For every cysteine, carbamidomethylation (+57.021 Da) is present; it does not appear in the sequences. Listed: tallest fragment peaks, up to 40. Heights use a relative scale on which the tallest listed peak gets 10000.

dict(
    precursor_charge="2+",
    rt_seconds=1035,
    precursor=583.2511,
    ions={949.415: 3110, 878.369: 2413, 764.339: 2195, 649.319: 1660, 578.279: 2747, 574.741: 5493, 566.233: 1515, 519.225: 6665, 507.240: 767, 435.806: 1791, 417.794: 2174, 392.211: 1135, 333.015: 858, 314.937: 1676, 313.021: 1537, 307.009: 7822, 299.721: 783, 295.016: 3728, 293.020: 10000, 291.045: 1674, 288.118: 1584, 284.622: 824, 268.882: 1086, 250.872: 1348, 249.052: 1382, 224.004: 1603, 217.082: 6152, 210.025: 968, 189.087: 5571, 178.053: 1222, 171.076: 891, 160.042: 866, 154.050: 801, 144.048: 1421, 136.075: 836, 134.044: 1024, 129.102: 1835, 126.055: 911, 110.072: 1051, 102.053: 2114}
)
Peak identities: 392.21: y4, 507.24: y5 +D, 578.28: y6 +A, 649.32: y7 +A, 764.34: y8 +D, 878.37: y9 +N, 949.42: y10 +A, 217.08: b2 +SE, 288.12: b3 +A, 129.10: y1-H2O, 189.09: a2, 574.74: parent-NH3(2+)
Proposed peptides:
1. SEANDAADSSAK: 0.99
Chemical formula: C44H72N14O23
Monoisotopic mass: 1164.4895 Da
Intensity explained: 37%
Bond coverage: 7 of 11
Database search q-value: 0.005
Measured neutral mass: 1164.488 Da

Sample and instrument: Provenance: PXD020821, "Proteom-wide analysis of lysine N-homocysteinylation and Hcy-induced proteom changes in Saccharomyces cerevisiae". Proteolysis was carried out with trypsin. The data come from Q Exactive.